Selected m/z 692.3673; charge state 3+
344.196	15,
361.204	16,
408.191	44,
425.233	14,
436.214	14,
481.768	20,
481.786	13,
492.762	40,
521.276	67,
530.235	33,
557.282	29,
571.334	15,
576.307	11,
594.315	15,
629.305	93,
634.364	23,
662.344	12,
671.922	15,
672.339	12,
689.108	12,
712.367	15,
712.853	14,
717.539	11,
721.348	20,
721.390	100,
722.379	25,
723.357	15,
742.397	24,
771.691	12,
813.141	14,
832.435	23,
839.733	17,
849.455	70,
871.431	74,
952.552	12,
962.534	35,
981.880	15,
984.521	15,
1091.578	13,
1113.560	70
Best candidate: HTYQVLELELQSLLNM[+15.9949]K [near certain, 99%]
Error: +1.5 ppm; Bonds covered: 11 of 16; Taxon: Bos taurus; Residues whose order the peaks leave open: H1-Q4, N15-K17
Ion assignments:
344.196	15 ?,
361.204	16 y6 2+,
408.191	44 y3,
425.233	14 y7 2+,
436.214	14 b7 2+,
481.768	20 y8 2+,
481.786	13 ?,
492.762	40 b8 2+,
521.276	67 y4,
530.235	33 b4,
557.282	29 b9 2+,
571.334	15 ?,
576.307	11 ?,
594.315	15 y10-NH3 2+,
629.305	93 b5,
634.364	23 y5,
662.344	12 ?,
671.922	15 ?,
672.339	12 ?,
689.108	12 ?,
712.367	15 b12-H2O 2+,
712.853	14 b12-NH3 2+,
717.539	11 ?,
721.348	20 ?,
721.390	100 y6,
722.379	25 ?,
723.357	15 ?,
742.397	24 b6,
771.691	12 ?,
813.141	14 ?,
832.435	23 y7-NH3,
839.733	17 ?,
849.455	70 y7,
871.431	74 b7,
952.552	12 ?,
962.534	35 y8,
981.880	15 ?,
984.521	15 b8,
1091.578	13 y9,
1113.560	70 b9

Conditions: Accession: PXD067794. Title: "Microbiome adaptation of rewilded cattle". Species: Bos taurus. Experimental condition: material: feces; setting: rewilded free-ranging herd, forest and coastal foraging; extract: microbial cell protein, in-gel tryptic digest. The protein sample was treated with trypsin for digestion. Analysis was carried out on timsTOF Pro.